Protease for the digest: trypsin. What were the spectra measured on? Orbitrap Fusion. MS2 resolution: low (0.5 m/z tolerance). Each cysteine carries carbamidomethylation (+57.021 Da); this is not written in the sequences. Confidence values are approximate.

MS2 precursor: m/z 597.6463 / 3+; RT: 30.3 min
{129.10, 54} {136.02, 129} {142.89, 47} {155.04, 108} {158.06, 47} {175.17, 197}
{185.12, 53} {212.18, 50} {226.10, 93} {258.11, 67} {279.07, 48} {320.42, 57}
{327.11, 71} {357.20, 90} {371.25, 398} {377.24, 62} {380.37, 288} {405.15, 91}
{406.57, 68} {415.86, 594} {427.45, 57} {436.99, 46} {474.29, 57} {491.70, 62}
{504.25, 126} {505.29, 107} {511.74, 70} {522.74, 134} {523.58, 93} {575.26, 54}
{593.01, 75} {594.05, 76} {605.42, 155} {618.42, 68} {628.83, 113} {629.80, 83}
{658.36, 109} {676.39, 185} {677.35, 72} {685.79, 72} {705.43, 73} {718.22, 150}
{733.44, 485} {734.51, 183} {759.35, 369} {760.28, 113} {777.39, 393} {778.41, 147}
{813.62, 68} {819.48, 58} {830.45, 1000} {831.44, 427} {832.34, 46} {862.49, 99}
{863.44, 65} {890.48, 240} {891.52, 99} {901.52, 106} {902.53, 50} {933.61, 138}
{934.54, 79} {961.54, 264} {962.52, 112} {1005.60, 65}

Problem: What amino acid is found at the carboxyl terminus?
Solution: R = arginine.

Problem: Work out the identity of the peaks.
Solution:
  830.45 y8
  415.86 y8²⁺
  733.44 y7
  831.44 y8 M+1
  777.39 b7
  759.35 b7-H2O
  961.54 b9
  890.48 b8
  175.17 y1
  676.39 y6 or b6
  734.51 y7 M+1
  605.42 y5
  778.41 b7 M+1
  504.25 y4
  760.28 b7-H2O M+1
  962.52 b9 M+1
  658.36 b6-H2O or y6-H2O
  901.52 y9
  891.52 b8 M+1
  405.15 y3
  594.05 b12²⁺
  258.11 b2
  474.29 b4
  129.10 a1
  575.26 b5
  902.53 y9 M+1

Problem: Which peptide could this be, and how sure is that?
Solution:
- RTDTTTTLAPGATVTER 0.99

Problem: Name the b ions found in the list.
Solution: b2, b4, b5, b7, b8, b9 and b12.